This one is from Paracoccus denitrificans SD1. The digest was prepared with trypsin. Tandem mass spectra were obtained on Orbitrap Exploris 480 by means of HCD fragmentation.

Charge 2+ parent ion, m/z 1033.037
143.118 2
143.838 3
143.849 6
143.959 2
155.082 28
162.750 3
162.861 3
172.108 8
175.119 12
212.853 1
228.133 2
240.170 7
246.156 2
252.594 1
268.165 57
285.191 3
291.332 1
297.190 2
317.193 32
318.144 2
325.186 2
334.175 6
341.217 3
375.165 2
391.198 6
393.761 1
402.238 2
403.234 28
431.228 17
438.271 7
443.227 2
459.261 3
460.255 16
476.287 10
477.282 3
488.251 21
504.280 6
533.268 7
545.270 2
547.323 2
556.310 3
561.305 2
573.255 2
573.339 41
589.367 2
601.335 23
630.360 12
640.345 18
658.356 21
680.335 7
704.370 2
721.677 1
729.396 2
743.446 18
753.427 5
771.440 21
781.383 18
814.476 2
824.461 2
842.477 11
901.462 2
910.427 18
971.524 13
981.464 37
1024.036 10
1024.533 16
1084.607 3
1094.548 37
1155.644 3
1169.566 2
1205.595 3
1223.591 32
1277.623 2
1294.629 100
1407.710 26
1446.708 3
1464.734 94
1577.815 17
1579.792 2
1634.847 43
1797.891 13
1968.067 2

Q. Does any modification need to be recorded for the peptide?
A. Modifications to report: none.

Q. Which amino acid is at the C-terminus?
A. Arginine (R).

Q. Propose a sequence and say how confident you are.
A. PGLYGLGIAELAETFTDAAR
ID confidence: firm

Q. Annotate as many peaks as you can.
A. 175.119 y1 | 246.156 y2 | 317.193 y3 | 533.268 y5 | 680.335 y6 | 781.383 y7 | 910.427 y8 | 981.464 y9 | 1094.548 y10 | 1223.591 y11 | 1294.629 y12 | 1407.710 y13 | 1464.734 y14 | 1577.815 y15 | 1634.847 y16 | 1797.891 y17 | 155.082 b2 | 268.165 b3 | 431.228 b4 | 488.251 b5 | 601.335 b6 | 658.356 b7 | 771.440 b8 | 842.477 b9 | 971.524 b10 | 1084.607 b11 | 1155.644 b12 | 640.345 b7-H2O | 753.427 b8-H2O | 824.461 b9-H2O | 240.170 a3 | 403.234 a4 | 460.255 a5 | 573.339 a6 | 630.360 a7 | 743.446 a8 | 1024.036 p-H2O^2+ | 228.133 internal GLG | 334.175 internal GLY | 341.217 internal GLGI | 391.198 internal GLYG | 1024.533 p-H2O^2+ 13C

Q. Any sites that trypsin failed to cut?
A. Zero.

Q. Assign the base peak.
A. The peak at m/z 1294.629 is the ion y12, which here means the last 12 residues (AELAETFTDAAR), charge 1+.